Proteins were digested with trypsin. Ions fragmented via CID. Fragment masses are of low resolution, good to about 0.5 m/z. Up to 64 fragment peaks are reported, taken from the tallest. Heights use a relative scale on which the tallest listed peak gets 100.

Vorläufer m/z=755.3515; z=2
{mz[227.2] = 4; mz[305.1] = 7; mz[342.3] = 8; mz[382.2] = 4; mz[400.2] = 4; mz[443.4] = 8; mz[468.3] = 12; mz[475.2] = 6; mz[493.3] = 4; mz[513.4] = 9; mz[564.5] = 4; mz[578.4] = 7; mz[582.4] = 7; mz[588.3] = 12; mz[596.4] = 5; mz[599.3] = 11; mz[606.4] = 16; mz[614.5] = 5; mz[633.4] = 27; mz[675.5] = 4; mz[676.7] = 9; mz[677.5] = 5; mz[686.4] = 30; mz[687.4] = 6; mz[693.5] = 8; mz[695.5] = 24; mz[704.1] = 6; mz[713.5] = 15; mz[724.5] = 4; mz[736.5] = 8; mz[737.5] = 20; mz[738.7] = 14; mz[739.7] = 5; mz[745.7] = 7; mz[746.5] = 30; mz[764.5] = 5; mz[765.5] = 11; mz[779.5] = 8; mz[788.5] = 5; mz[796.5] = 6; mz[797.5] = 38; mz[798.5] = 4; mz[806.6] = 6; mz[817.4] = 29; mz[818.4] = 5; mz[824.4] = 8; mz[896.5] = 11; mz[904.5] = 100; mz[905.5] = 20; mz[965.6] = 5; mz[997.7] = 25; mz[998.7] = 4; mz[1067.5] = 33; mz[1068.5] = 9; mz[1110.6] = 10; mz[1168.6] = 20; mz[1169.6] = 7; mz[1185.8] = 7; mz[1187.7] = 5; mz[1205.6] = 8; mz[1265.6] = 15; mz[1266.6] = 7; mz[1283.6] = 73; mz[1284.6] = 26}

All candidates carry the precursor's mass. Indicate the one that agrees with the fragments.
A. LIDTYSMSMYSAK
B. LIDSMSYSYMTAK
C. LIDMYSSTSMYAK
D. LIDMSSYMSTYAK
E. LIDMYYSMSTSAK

A = LIDTYSMSMYSAK.

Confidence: very high, 99%
Interpreted peaks: 305.1 -> y3, 468.3 -> y4, 599.3 -> y5, 686.4 -> y6, 817.4 -> y7, 904.5 -> y8, 1067.5 -> y9, 1168.6 -> y10, 1283.6 -> y11, 227.2 -> b2, 342.3 -> b3, 443.4 -> b4, 606.4 -> b5, 693.5 -> b6, 824.4 -> b7, 1205.6 -> b10, 582.4 -> y5-NH3, 1265.6 -> y11-H2O, 633.4 -> y11-H2O(2+), 588.3 -> b5-H2O, 675.5 -> b6-H2O, 806.6 -> b7-H2O, 1187.7 -> b10-H2O, 578.4 -> a5, 796.5 -> a7, 746.5 -> parent-H2O(2+), 687.4 -> y6+i, 818.4 -> y7+i, 905.5 -> y8+i, 1068.5 -> y9+i, 1169.6 -> y10+i, 1284.6 -> y11+i